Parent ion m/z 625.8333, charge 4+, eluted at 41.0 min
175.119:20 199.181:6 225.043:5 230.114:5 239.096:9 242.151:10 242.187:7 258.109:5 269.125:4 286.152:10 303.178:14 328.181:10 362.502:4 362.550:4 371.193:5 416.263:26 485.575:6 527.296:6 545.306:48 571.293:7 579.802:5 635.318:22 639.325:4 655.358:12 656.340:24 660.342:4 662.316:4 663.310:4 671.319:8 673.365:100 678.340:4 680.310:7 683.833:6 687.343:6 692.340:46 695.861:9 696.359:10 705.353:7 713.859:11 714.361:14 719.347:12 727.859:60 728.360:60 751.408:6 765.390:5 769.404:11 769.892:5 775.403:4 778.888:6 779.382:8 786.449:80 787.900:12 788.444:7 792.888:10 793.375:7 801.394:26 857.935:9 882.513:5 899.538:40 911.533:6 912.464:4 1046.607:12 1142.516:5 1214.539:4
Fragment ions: y1 +R (175.119), y2 +Q (303.178), y3 +I (416.263), y4 +E (545.306), y5 +Q (673.365), y6 +L (786.449), y7 +L (899.538), y8 +F (1046.607), b2 +IK (242.187), b7 (775.403), b8 +H (912.464), b10 2+ +QT (571.293), b11 2+ +Q (635.318), b12 2+ +N (692.340), b13 2+ +A (727.859), b13 3+ (485.575), b14 2+ +F (801.394), b15 2+ +L (857.935), y2-NH3 (286.152), y4-H2O (527.296), y5-H2O (655.358), y5-NH3 (656.340), y5-H2O 2+ (328.181), y7-NH3 (882.513), b6-NH3 (687.343), b12-NH3 2+ (683.833), b13-NH3 2+ (719.347), internal-QT (230.114), internal-LQ (242.151), internal-QE (258.109), internal-LQE (371.193), b13 2+ iso1 (728.360)
Proposed peptide: IKESM(ox)VAHQTQNAFLLQEIQR (0.99)
Modified residues: oxidation on M5
Chemical formula: C108H178N32O34S
Matched intensity: 77%
Source protein: PH domain-containing protein DDB_G0275795 (DDB_G0275795, Q1ZXL0)
Protein positions: 677-697
Taxon: Dictyostelium discoideum

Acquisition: Sample organism: Dictyostelium discoideum. Digestion of the proteins employed trypsin. Measured on Q Exactive (HCD).